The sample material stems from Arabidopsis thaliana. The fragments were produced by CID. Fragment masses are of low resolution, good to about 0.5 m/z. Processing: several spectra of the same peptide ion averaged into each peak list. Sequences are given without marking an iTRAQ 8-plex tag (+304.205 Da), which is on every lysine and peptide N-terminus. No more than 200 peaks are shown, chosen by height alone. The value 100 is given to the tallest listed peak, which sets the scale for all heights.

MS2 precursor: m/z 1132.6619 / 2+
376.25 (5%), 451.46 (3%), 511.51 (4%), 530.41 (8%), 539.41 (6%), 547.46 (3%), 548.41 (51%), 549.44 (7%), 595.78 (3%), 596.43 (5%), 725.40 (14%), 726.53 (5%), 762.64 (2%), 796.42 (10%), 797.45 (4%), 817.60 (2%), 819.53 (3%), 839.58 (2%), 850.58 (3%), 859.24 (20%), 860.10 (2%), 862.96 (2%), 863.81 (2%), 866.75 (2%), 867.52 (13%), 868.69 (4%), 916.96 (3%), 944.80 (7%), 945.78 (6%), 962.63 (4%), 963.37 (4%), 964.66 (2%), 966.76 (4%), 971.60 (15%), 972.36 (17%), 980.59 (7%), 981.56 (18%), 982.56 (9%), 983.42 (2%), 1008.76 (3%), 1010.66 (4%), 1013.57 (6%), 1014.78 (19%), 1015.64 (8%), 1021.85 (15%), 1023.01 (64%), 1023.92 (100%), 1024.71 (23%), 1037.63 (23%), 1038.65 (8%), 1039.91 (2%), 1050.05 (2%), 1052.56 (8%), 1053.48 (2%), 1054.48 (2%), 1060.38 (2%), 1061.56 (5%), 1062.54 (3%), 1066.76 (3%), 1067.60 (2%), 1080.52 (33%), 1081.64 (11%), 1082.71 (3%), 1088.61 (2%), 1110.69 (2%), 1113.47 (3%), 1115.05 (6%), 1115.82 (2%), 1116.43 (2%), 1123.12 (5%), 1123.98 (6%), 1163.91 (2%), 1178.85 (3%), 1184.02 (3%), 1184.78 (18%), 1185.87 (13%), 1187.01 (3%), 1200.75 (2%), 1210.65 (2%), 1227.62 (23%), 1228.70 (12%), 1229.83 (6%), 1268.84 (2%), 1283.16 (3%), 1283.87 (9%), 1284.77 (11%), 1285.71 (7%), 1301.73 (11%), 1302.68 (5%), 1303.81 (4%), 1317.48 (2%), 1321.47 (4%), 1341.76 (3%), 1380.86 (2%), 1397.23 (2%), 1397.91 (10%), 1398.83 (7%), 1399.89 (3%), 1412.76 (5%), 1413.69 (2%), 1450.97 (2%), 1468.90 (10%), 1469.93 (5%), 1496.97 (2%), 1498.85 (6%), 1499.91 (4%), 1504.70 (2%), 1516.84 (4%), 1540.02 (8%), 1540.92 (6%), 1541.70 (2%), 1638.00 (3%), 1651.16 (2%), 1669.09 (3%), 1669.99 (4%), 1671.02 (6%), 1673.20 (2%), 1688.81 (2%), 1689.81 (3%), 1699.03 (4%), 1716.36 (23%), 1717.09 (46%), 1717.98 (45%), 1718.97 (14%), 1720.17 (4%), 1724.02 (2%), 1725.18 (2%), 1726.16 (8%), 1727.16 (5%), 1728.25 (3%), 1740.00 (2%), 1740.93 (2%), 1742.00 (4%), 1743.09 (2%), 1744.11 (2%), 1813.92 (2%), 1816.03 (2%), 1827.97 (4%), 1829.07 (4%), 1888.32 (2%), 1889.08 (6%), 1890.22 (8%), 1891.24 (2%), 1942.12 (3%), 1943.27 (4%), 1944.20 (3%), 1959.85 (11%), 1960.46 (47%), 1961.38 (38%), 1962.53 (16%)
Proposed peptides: {"AYGEAANVFGKPK": 0.99}
Mods: only the fixed ones; Chemical formula: C83[13C]21H166N25[15N]3O27; Matched intensity: 43%; Backbone bonds with an ion: 12 of 12
Matched peaks: y1 (451.46); y2 (548.41); y4 (1037.63); y5 (1184.78); y6 (1283.87); y7 (1397.91); y8 (1468.90); y9 (1540.02); y10 (1669.09); y11 (1726.16); y12 (1889.08); b1 (376.25); b2 (539.41); b3 (596.43); b4 (725.40); b5 (796.42); b6 (867.52); b7 (981.56); b8 (1080.52); b9 (1227.62); b10 (1284.77); b11 (1717.09); b11(2+) (859.24); y2-18 (530.41); y7-17 (1380.86); y8-18 (1450.97); b9-17 (1210.65); b11-18 (1699.03); a8 (1052.56); y2 iso1 (549.44); b4 iso1 (726.53); b5 iso1 (797.45); b6 iso1 (868.69); b7 iso1 (982.56); y4 iso1 (1038.65); b8 iso1 (1081.64); y5 iso1 (1185.87); b9 iso1 (1228.70); b10 iso1 (1285.71); y7 iso1 (1398.83); y8 iso1 (1469.93); y9 iso1 (1540.92); b11 iso1 (1717.98); y11 iso1 (1727.16); y12 iso1 (1890.22)